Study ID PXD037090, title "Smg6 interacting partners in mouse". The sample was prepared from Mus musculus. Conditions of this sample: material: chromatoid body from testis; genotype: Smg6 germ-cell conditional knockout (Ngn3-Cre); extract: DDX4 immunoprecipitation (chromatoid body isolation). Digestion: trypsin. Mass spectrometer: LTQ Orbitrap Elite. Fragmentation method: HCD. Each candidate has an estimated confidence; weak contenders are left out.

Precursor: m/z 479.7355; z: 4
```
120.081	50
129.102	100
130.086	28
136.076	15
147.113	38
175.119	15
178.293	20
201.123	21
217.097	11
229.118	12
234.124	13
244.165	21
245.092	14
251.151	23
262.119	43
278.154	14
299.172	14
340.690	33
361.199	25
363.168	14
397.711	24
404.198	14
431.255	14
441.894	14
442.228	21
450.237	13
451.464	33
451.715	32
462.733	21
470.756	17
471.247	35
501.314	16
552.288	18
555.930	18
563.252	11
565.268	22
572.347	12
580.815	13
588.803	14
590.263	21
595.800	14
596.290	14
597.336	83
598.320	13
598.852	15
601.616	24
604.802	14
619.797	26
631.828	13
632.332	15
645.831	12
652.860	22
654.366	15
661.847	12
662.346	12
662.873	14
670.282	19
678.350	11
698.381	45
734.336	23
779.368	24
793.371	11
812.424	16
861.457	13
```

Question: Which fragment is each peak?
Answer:
129.10 → y1-H2O
130.09 → y1-NH3
147.11 → y1
251.15 → b2
278.15 → y2
450.24 → y4
451.46 → y16(4+)
451.72 → y16(4+) 13C
555.93 → y15(3+)
565.27 → y5
596.29 → y11-NH3(2+)
601.62 → y16(3+)
604.80 → y11(2+)
619.80 → b11(2+)
678.35 → y6
793.37 → y7

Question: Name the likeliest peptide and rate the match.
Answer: LHERGDASKEDIDTAMK (99%)